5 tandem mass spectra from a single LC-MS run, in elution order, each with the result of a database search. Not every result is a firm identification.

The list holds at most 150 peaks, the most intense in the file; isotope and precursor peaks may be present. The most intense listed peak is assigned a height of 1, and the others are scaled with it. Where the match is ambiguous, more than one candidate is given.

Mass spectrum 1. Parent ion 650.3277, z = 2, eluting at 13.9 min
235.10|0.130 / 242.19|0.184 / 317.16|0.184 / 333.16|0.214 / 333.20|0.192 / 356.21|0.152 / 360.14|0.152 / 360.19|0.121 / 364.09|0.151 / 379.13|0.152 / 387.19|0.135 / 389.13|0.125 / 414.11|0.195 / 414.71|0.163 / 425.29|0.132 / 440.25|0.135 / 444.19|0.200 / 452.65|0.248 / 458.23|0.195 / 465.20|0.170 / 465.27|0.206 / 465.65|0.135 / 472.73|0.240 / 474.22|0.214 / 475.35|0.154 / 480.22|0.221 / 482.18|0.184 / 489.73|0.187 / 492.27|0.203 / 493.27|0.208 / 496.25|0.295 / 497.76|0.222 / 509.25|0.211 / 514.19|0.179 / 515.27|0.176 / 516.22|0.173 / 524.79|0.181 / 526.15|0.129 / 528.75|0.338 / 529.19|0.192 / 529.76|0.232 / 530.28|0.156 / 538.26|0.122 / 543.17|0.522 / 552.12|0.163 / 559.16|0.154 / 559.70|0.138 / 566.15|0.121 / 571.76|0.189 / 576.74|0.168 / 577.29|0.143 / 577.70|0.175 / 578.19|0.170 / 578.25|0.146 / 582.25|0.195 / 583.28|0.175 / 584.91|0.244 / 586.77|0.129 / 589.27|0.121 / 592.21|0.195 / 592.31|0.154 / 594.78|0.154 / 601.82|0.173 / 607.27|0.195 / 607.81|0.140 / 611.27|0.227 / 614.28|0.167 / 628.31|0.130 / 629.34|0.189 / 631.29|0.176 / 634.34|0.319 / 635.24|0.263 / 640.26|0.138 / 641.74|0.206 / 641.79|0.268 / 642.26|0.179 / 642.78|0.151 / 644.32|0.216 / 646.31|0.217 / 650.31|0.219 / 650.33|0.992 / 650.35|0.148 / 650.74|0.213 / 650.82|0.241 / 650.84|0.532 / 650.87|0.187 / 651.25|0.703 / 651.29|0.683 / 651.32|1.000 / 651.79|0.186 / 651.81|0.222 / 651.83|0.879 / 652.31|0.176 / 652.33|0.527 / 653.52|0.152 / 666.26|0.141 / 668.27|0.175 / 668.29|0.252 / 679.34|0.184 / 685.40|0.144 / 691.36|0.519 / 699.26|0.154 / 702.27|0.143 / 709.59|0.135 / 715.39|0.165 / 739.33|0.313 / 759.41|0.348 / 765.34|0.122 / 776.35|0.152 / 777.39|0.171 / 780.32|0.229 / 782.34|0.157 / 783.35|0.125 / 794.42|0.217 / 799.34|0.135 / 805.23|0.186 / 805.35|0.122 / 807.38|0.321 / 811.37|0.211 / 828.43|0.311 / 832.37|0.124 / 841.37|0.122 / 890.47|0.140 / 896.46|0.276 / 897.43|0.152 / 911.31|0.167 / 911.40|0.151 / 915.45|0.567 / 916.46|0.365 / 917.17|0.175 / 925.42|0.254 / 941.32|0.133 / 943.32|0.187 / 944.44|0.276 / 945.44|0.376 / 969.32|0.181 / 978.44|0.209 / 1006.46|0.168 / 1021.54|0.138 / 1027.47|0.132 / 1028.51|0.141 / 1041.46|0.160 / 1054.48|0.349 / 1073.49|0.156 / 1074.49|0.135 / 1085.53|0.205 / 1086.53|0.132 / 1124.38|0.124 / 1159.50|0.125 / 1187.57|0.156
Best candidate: LLEHETMAEVK (tentative)
Marked peaks: {"577.29": "y5", "807.38": "y7", "944.44": "y8", "472.73": "y8^2", "1073.49": "y9", "356.21": "b3", "493.27": "b4", "925.42": "b8", "1054.48": "b9", "650.33": "prec^2", "1074.49": "y9 isotope"}

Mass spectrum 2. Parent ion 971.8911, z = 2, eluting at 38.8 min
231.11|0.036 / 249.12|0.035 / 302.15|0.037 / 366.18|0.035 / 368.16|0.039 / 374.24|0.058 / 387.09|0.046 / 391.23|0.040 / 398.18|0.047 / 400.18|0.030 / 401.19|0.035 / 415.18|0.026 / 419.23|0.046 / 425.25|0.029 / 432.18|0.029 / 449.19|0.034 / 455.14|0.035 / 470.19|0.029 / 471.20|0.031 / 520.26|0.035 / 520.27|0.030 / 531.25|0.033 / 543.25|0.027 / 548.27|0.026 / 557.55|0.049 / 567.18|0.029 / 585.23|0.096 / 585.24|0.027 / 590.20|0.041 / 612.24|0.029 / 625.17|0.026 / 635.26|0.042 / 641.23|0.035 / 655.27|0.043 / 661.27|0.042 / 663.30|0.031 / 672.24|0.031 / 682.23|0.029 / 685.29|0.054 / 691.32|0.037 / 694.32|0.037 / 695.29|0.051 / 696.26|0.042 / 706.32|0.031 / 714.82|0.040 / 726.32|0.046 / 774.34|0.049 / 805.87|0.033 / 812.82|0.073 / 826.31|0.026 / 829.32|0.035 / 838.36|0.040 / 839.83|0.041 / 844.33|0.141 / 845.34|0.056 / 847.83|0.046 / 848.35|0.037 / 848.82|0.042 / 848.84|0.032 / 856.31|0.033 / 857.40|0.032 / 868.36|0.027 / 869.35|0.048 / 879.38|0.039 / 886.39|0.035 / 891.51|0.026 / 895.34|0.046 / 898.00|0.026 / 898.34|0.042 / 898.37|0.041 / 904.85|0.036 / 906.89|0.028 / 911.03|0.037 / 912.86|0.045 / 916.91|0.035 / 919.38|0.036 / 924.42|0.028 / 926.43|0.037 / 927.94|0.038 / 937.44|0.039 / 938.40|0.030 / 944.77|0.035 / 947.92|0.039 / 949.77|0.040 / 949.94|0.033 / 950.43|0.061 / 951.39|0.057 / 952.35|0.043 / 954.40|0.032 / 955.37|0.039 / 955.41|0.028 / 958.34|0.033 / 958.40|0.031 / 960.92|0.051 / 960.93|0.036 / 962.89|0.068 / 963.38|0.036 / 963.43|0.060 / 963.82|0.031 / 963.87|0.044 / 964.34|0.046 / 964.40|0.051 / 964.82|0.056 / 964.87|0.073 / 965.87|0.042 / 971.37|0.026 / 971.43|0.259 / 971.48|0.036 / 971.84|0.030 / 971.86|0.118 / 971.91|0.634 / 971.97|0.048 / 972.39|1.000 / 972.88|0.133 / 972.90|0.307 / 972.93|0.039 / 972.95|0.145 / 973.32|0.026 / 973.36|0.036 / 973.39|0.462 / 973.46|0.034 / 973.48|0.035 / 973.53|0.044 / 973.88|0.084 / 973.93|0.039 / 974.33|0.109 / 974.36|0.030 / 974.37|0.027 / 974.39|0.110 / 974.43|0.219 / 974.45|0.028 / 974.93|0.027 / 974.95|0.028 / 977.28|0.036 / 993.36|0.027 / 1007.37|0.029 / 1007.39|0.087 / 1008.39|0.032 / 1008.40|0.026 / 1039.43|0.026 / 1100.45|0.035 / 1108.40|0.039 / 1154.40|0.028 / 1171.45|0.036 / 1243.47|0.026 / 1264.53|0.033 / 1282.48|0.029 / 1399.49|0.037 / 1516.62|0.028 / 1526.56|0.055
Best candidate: FTAVED(-18.01)QYYC(+57.02)VDC(+57.02)YK (doubtful); else FTAVE(-18.01)DQYYC(+57.02)VDC(+57.02)YK (doubtful)
Marked peaks (first sequence): {"585.23": "y4", "844.33": "y6", "1007.39": "y7", "847.83": "y13^2", "898.37": "y14^2", "249.12": "b2", "419.23": "b4", "548.27": "b5", "826.31": "y6-H2O", "231.11": "b2-H2O", "302.15": "b3-H2O", "919.38": "b8-NH3", "520.27": "a5", "962.89": "prec-H2O^2", "963.38": "prec-NH3^2", "845.34": "y6 isotope", "1008.39": "y7 isotope", "1008.40": "y7 isotope"}

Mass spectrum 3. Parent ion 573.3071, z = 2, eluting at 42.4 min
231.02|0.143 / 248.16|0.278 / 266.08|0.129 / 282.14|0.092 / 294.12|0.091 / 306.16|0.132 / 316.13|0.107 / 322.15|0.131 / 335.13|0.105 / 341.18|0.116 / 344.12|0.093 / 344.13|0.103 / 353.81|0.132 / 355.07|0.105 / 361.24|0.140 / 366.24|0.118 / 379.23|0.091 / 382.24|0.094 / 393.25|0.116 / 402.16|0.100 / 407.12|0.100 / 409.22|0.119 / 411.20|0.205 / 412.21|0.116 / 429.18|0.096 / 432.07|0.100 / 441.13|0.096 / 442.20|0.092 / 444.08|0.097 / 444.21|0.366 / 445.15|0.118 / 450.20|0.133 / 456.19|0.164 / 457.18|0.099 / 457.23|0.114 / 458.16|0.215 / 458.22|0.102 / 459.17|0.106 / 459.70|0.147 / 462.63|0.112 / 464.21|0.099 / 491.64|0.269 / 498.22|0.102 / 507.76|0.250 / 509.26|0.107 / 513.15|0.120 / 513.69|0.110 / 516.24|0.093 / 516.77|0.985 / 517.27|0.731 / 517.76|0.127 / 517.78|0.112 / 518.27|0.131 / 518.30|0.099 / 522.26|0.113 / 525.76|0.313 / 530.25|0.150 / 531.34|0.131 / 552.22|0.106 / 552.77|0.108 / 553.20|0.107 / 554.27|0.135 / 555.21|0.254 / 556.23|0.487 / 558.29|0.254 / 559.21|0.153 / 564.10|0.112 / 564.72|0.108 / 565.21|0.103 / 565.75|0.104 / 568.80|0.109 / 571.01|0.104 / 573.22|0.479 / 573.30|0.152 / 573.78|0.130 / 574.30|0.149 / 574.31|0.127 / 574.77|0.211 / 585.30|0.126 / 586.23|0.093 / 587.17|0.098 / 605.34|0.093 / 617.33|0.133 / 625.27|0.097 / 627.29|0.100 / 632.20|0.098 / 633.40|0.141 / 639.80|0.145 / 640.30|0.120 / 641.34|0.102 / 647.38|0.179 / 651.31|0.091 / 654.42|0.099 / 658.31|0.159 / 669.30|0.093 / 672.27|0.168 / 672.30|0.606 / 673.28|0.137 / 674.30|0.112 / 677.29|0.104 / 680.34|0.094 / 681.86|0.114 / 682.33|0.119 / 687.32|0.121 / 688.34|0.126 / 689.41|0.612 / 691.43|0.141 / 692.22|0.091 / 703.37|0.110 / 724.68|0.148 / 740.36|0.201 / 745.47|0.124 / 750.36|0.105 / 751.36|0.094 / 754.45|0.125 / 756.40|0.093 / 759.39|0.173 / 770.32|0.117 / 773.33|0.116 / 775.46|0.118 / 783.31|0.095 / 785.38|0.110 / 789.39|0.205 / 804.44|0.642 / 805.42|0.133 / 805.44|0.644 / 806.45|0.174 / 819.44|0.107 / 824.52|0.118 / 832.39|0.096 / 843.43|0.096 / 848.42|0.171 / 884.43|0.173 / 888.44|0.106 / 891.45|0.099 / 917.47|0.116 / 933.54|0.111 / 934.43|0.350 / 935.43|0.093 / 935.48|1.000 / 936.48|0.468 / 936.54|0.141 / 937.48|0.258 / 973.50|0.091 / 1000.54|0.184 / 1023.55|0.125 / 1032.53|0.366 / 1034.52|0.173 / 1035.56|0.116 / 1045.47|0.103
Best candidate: IPMDGTAVITK (confident)
Calculated mass: 1144.6162 Da
Marked peaks: {"248.16": "y2", "361.24": "y3", "531.34": "y5", "689.41": "y7", "804.44": "y8", "935.48": "y9", "1032.53": "y10", "516.77": "y10^2", "785.38": "b8", "917.47": "y9-H2O", "507.76": "y10-H2O^2", "344.13": "int PMD", "517.27": "y10^2 isotope", "805.44": "y8 isotope", "806.45": "y8 2nd isotope", "936.48": "y9 isotope"}

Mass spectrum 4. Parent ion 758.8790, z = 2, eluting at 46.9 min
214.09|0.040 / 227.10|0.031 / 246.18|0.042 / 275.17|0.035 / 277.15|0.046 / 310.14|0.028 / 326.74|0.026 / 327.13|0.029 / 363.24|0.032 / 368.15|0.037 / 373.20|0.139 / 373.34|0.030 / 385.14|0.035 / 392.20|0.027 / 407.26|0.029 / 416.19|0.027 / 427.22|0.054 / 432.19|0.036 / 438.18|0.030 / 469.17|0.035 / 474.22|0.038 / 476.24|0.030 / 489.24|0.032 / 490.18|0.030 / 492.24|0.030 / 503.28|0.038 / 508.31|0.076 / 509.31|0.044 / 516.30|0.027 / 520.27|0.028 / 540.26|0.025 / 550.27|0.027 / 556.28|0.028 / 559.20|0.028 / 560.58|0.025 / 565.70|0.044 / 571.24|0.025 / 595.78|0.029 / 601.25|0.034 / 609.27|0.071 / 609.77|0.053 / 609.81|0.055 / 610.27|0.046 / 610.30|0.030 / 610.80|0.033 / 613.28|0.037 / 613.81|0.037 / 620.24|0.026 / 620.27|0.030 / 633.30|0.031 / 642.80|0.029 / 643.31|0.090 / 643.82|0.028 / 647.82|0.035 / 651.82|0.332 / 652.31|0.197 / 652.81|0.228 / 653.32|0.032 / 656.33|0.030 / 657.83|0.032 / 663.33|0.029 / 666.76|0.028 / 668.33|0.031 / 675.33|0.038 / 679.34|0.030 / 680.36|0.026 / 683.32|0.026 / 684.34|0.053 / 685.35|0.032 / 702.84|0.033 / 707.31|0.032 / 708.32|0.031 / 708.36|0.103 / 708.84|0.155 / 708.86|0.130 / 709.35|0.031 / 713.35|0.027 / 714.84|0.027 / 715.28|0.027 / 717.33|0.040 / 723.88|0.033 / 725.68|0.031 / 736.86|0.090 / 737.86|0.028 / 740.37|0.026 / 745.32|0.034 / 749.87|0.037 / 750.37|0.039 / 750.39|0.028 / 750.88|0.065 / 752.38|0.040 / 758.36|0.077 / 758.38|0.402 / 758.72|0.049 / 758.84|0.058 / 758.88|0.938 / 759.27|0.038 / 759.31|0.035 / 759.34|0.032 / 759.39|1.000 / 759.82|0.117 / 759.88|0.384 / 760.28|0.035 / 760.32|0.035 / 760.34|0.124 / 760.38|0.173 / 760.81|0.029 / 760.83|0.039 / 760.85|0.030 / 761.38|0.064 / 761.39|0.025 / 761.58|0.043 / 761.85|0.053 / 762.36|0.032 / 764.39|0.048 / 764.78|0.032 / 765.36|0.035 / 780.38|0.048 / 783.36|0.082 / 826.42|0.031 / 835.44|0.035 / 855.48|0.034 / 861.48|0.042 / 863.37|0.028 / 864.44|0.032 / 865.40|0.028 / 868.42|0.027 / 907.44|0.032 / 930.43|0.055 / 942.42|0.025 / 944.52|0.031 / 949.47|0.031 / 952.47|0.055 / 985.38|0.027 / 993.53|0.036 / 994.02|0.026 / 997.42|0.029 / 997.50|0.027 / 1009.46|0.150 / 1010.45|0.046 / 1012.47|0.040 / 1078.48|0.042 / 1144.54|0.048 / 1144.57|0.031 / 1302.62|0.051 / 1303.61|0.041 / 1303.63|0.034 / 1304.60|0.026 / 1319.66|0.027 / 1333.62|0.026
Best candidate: none found

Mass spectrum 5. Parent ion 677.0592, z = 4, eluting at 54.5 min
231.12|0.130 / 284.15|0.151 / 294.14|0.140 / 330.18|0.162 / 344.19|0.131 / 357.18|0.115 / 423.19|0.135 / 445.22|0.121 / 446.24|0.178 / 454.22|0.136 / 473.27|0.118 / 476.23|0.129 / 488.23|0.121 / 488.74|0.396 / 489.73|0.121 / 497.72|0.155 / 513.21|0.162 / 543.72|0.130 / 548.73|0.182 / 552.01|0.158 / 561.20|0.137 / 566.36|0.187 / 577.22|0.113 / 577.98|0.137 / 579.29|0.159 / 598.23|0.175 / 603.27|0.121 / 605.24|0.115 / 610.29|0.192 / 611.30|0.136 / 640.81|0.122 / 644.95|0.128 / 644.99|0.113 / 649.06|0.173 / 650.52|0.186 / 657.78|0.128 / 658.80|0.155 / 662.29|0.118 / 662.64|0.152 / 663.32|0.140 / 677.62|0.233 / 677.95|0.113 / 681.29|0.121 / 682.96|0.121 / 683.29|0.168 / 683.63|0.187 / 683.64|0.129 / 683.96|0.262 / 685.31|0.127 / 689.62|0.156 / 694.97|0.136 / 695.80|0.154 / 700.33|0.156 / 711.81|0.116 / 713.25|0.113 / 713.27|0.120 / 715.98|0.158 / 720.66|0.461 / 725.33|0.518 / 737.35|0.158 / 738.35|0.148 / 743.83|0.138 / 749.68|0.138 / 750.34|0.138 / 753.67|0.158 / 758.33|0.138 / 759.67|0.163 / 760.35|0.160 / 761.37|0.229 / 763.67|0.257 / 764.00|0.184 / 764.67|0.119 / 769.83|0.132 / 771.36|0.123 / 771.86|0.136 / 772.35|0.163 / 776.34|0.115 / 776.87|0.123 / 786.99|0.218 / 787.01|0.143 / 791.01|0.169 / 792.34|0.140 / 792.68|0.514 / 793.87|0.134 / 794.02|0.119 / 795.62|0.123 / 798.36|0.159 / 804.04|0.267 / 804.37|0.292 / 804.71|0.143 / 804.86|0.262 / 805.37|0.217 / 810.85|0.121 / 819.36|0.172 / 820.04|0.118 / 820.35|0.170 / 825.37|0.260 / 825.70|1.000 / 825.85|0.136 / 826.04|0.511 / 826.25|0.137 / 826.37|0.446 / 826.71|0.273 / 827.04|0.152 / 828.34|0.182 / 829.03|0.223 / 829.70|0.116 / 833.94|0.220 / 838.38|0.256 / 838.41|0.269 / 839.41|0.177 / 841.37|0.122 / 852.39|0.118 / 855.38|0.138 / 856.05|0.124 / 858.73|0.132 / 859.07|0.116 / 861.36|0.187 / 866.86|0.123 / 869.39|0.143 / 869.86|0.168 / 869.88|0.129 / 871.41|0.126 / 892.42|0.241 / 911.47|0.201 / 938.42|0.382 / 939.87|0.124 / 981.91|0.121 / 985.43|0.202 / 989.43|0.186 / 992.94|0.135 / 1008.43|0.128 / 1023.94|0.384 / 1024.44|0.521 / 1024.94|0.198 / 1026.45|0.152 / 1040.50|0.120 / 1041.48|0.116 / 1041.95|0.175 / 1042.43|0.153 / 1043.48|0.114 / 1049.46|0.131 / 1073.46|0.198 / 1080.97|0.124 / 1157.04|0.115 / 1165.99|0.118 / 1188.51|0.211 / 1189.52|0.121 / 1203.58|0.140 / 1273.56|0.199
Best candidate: MVVSQIDGHMSGQMVEHLMNSVM(+15.99)K at M+1 (leaning); else MVVSQIDGHMSGQMVEHLM(+15.99)NSVMK at M+1 (doubtful)
Marked peaks (first sequence): {"294.14": "y2", "725.33": "y6", "838.41": "y7", "488.23": "y8^2", "1203.58": "y10", "760.35": "y13^2", "869.39": "y15^2", "1023.94": "y18^2", "682.96": "y18^3", "720.66": "y19^3", "825.37": "y22^3", "231.12": "b2", "330.18": "b3", "771.36": "b21^3", "911.47": "y8-CH4SO", "1040.50": "y9-CH4SO", "658.80": "y11-H2O^2", "792.34": "b15-NH3^2", "488.74": "y8^2 isotope", "683.29": "y18^3 isotope", "683.63": "y18^3 2nd isotope", "683.96": "y18^3 3rd isotope", "825.70": "y22^3 isotope", "826.04": "y22^3 2nd isotope", "826.37": "y22^3 3rd isotope", "839.41": "y7 isotope", "869.88": "y15^2 isotope", "1024.44": "y18^2 isotope", "1024.94": "y18^2 2nd isotope"}

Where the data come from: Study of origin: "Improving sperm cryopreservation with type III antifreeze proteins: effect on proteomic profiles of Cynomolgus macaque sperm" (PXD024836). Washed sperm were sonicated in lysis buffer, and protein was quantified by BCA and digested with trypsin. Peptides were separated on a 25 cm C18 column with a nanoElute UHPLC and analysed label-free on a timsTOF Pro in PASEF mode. Sample conditions: organism: Macaca fascicularis; material: sperm. Digestion protease: trypsin. The instrument used was timsTOF Pro.